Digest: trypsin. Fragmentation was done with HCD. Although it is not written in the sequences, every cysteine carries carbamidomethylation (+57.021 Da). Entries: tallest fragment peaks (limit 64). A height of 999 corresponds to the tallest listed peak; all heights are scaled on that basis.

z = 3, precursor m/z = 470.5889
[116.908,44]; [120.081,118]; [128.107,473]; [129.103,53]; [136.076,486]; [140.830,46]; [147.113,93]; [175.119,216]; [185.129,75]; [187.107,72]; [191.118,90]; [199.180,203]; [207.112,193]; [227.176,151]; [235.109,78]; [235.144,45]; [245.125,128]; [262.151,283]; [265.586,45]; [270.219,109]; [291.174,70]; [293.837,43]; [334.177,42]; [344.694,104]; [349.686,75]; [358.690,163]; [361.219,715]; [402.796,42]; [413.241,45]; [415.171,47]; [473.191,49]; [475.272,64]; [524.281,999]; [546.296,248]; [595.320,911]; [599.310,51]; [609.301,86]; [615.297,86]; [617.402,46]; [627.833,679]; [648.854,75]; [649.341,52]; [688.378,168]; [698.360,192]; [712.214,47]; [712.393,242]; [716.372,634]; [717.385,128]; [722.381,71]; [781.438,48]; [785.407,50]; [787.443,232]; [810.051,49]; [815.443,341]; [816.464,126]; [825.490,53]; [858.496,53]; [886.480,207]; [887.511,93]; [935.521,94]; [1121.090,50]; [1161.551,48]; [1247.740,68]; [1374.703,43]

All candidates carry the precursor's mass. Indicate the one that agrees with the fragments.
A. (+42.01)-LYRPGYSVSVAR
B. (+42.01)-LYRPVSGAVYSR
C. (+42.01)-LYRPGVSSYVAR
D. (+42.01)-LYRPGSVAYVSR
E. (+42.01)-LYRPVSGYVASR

Answer: D
Tally of matched b and y ions: 4 for A, 9 for B, 6 for C, 11 for D and 7 for E.

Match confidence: very strong, 99%
Fragment annotation:
524.281  y4
595.320  y5
361.219  y3
627.833  y11++
716.372  b6
136.076  immonium Y
128.107  a1
815.443  b7
262.151  y2
546.296  y10++
787.443  a7
175.119  y1
886.480  b8
207.112  int. AY-CO
698.360  b6-H2O
688.378  a6
358.690  b6++
245.125  y2-NH3
235.109  int. AY
349.686  b6-H2O++
187.107  int. SV
291.174  a2
334.177  int. VAY